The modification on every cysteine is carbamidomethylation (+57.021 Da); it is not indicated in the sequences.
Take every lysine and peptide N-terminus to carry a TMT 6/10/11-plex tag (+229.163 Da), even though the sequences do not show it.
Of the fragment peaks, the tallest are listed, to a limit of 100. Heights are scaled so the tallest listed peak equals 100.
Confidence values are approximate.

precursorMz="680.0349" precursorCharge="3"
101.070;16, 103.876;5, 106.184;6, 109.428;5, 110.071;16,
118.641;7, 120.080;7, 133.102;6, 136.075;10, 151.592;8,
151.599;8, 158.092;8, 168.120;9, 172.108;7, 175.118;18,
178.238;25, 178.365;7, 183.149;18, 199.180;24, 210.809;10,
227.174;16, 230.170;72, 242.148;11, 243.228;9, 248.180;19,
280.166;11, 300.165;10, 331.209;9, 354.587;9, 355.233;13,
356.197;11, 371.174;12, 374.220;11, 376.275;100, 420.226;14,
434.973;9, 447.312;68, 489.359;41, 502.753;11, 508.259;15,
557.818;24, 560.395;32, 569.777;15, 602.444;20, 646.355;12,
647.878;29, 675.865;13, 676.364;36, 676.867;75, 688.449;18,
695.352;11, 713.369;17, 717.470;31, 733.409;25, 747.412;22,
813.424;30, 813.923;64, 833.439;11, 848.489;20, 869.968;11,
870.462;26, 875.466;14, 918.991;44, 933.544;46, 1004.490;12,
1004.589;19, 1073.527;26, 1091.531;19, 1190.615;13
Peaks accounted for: {"y(1)": 376.275, "y(2)": 447.312, "y(3)": 560.395, "y(4)": 688.449, "y(5)": 848.489, "b(4)": 646.355, "b(5)": 747.412, "b(6)": 875.466, "b(7)": 1004.490, "b(8)": 1091.531, "b(9)": 1190.615, "b(8)-18": 1073.527, "immonium Q": 101.070, "whole tag": 230.170}
Hits:
1) ELSSTQESVCQLAK (confidence 0.99)
Modified residues: only the fixed ones
Formula: C80[13C]8H150N20[15N]2O30S
Theoretical neutral mass: 2037.0818 Da
Matched intensity: 31%
Source protein: Huntingtin interacting protein 1 (HIP1, A0ABI7WAI4)
Location: 604-617
Species: Felis catus
Measured neutral mass: 2037.083 Da
Stretches of unproven order: E1-S4

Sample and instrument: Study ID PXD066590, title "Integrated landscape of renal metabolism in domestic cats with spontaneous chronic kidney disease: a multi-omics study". Species of origin: Felis catus. Enzymatic digestion was performed using trypsin. Measurements were performed with Orbitrap Fusion Lumos as the instrument.